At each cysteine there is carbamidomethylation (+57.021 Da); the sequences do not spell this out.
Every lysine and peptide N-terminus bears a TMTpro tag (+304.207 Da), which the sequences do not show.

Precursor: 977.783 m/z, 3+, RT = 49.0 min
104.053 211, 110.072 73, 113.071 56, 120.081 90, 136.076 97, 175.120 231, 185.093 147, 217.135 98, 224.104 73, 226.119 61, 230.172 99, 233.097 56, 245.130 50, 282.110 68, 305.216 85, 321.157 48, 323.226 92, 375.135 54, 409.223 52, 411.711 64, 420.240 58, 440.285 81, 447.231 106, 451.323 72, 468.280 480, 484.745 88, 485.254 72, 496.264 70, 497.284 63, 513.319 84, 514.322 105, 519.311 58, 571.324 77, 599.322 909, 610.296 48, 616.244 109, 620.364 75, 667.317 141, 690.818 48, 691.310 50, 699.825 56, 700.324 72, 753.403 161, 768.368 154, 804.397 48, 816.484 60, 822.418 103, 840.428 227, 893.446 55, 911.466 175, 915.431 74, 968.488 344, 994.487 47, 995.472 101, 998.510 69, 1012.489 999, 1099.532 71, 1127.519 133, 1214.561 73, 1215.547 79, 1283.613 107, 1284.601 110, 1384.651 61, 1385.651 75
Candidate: YMPGSAGMDTTMTGVDPFTGNSAYR
Confidence in the match: confident
PTMs: only the fixed ones
Formula: C119[13C]7H192N30[15N]2O42S3
Theoretical neutral mass: 2930.3210 Da
Bonds covered: 18 of 24
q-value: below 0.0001
Species: Mus musculus
Precursor neutral mass: 2930.327 Da
Order not fixed by the main ion series: P3-G4, T10-M12, G14-V15, N21-S22, A23-Y24
Matched peaks:
immonium M 104.053
immonium F 120.081
immonium Y 136.076
y1 175.120
internal-PF-CO 217.135
internal-TM 233.097
internal-PF 245.130
whole tag 305.216
y2-NH3 321.157
internal-AGMD 375.135
y3 409.223
a1 440.285
b1 468.280
a2 571.324
b2 599.322
y5 610.296
y6 667.317
b4 753.403
y7 768.368
b5-H2O 822.418
b5 840.428
b6-H2O 893.446
b6 911.466
y8 915.431
b7 968.488
y9-H2O 994.487
y9-NH3 995.472
y9 1012.489
b8 1099.532
y10 1127.519
b9 1214.561
y12 1283.613
y13 1384.651
y13 iso1 1385.651

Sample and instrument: Sample source (organism): Mus musculus. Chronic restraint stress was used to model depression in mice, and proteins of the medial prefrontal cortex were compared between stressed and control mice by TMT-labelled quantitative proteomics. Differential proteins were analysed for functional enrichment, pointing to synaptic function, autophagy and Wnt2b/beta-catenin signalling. The sample: material: medial prefrontal cortex. Digestion enzyme: trypsin. Tandem mass spectra were obtained on Orbitrap Fusion Lumos.